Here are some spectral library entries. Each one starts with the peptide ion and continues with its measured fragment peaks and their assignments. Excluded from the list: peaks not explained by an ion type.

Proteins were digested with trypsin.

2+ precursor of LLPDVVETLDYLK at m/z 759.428
129.101, 33% <y1-H2O>
136.075, 32% <Imm-Y>
260.195, 11% <y2>
312.155, 67% <int PDV>
411.224, 15% <int PDVV>
423.262, 18% <y3>
538.286, 16% <y4>
540.265, 10% <int PDVVE>
752.418, 38% <y6>
881.463, 80% <y7>
980.528, 93% <y8>
1079.595, 50% <y9>
1194.622, 55% <y10>
1291.676, 100% <y11>
Match confidence: very high

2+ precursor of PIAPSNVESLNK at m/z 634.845
102.056, 29% <Imm-E>
211.144, 72% <b2>
261.155, 15% <y2>
282.180, 36% <b3>
461.269, 14% <y4>
590.320, 18% <y5>
689.388, 10% <y6>
890.468, 19% <y8>
987.511, 100% <y9>
1058.550, 78% <y10>
Match confidence: very high

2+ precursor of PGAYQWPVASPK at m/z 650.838
127.086, 9% <a2>
129.101, 100% <y1-H2O>
136.075, 23% <Imm-Y>
155.082, 40% <b2>
159.093, 9% <Imm-W>
171.111, 6% <int VA>
244.164, 44% <y2>
292.132, 11% <int YQ>
331.196, 20% <y3>
361.188, 21% <a4>
384.226, 5% <y4-H2O>
389.183, 13% <b4>
402.235, 11% <y4>
517.241, 13% <b5>
580.349, 6% <y6-H2O>
598.357, 67% <y6>
675.325, 11% <a6>
703.320, 19% <b6>
766.419, 7% <y7-H2O>
784.433, 55% <y7>
895.470, 17% <y8-NH3>
912.494, 19% <y8>
1039.511, 6% <b10-H2O>
1075.557, 19% <y9>
1146.597, 12% <y10>
1203.620, 27% <y11>
Match confidence: very high